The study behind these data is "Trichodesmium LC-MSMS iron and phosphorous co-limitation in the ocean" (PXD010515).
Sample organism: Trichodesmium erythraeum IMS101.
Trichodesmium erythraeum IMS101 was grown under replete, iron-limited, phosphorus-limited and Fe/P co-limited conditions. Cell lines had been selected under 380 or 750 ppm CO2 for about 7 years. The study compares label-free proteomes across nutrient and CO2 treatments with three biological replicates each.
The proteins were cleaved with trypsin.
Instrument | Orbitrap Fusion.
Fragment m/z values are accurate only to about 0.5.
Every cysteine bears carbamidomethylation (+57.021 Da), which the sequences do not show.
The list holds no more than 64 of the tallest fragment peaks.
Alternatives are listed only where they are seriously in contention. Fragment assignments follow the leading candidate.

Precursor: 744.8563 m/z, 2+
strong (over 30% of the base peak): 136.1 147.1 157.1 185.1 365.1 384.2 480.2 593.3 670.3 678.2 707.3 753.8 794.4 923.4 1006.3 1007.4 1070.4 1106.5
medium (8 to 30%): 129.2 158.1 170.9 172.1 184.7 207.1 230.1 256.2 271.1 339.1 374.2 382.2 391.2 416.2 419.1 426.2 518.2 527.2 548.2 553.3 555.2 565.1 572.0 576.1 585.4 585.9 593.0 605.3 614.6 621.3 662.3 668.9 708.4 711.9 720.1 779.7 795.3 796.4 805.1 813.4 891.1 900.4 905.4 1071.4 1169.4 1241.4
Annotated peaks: 147.1 y1 | 365.1 y3 | 480.2 y4 | 593.3 y5 | 707.3 y6 | 794.4 y7 | 923.4 y8 | 1070.4 y9 | 185.1 b2 | 256.2 b3 | 419.1 b4 | 129.2 y1-H2O | 905.4 y8-H2O | 548.2 b5-H2O | 1106.5 b10-H2O | 157.1 a2 | 391.2 a4 | 136.1 imm. Y | 708.4 y6+i | 795.3 y7+i | 1071.4 y9+i
Leading candidate: AIAYM(ox)ESNIDFAK, confident, 99%
Modifications: oxidation on M5 | Formula: C66H101N15O22S | Precursor error: +1.0 ppm | Source protein: Protein RecA (recA, Q111E0) | Residues: 308-320 | Precursor neutral mass: 1487.698 Da | Order not shown by the fragments: A1-I2, F11-A12